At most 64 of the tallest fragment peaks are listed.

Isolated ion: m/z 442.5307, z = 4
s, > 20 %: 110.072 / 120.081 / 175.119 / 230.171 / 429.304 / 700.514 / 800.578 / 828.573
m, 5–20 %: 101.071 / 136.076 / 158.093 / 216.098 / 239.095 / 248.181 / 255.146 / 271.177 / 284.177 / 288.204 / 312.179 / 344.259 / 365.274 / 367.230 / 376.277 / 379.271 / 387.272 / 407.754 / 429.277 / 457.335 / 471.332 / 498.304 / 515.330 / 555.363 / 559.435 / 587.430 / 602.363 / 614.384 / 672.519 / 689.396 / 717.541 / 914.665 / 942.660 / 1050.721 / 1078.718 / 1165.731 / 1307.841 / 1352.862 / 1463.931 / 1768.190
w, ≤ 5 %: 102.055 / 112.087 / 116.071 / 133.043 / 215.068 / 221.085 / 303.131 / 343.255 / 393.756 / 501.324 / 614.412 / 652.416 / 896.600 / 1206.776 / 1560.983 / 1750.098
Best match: [TMT6plex]-K[TMT6plex]IQLHSSQVLR
Probability correct: 0.99
PTMs: a TMT 6/10/11-plex tag on the N-terminus and a TMT 6/10/11-plex tag on K1 | Chemical formula: C73[13C]8H141N21[15N]2O20 | Monoisotopic mass: 1766.0932 Da | Mass error: +0.3 ppm | Share of listed intensity explained: 57% | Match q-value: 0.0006 | Measured neutral mass: 1766.094 Da | Order taken from the database: none
Peak labels:
immonium Q 101.071
immonium H 110.072
immonium R-NH3 112.087
y(1)-NH3 158.093
y(1) 175.119
int. SQ 216.098
tag ion 230.171
y(2)-NH3 271.177
y(2) 288.204
int. SSQ 303.131
y(3) 387.272
b(4) 2+ 471.332
y(4)-NH3 498.304
y(4) 515.330
a(1) 559.435
b(1) 587.430
y(5) 602.363
a(2) 672.519
y(6) 689.396
b(2) 700.514
a(3) 800.578
b(3) 828.573
a(5) 1050.721
b(5) 1078.718

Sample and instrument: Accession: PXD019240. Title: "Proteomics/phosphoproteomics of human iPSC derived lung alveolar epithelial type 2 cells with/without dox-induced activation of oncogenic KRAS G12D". Sample organism: Homo sapiens. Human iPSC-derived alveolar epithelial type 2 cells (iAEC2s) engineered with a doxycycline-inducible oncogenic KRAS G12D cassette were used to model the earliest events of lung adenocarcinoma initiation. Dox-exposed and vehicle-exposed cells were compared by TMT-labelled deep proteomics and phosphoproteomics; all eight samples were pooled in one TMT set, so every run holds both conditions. Sample conditions: strain: iPSC line with NKX2-1 GFP and SFTPC tdTomato reporters; material: iPSC-derived alveolar epithelial type 2 cells; genotype: doxycycline-inducible KRAS G12D in AAVS1; extract: whole proteome; tmt mix: doxycycline vs vehicle. Proteolytic enzyme: trypsin. Mass spectrometer: Q Exactive HF-X. These are deconvoluted peaks, so an ion of higher charge, the precursor included, can appear at its 1+ m/z.